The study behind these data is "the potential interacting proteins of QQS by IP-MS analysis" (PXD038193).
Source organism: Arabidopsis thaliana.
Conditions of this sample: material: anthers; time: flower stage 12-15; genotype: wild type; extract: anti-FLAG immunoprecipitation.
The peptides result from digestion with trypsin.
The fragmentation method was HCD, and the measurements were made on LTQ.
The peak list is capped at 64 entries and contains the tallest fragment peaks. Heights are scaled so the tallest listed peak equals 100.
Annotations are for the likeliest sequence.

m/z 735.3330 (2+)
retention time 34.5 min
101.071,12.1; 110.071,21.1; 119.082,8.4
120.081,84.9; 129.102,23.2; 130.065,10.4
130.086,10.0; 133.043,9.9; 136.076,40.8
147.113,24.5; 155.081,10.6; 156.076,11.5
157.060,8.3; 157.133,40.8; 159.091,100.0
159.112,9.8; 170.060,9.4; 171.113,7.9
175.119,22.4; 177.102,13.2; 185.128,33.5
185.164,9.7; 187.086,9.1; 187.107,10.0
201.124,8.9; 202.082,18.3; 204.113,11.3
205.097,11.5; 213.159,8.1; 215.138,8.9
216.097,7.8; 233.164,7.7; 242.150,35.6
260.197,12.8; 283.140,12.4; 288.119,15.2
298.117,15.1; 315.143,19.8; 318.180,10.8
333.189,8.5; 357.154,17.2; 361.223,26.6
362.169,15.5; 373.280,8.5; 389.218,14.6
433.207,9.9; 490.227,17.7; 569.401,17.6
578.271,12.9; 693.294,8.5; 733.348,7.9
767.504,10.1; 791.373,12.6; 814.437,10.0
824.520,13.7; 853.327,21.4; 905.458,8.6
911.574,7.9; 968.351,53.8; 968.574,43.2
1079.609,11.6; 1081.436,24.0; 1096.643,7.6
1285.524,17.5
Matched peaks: 175.119 -> y1 +R | 333.189 -> y3 +SA | 578.271 -> y5 +NM | 693.294 -> y6 +D | 853.327 -> y7 +C(+57.02) | 968.351 -> y8 +D | 1081.436 -> y9 +I | 1285.524 -> y11 +GF | 185.128 -> b2 +AL | 242.150 -> b3 +G | 389.218 -> b4 +F | 157.133 -> a2 | 361.223 -> a4 | 318.180 -> LGF internal | 433.207 -> GFID internal | 120.081 -> imm. F | 133.043 -> imm. C(cam)
Call: ALGFIDC(+57.02)DNMSAR
Conf.: 99%
Mods: carbamidomethylation on C7
Formula: C60H96N18O21S2
Theoretical neutral mass: 1468.6439 Da
Matched intensity: 38%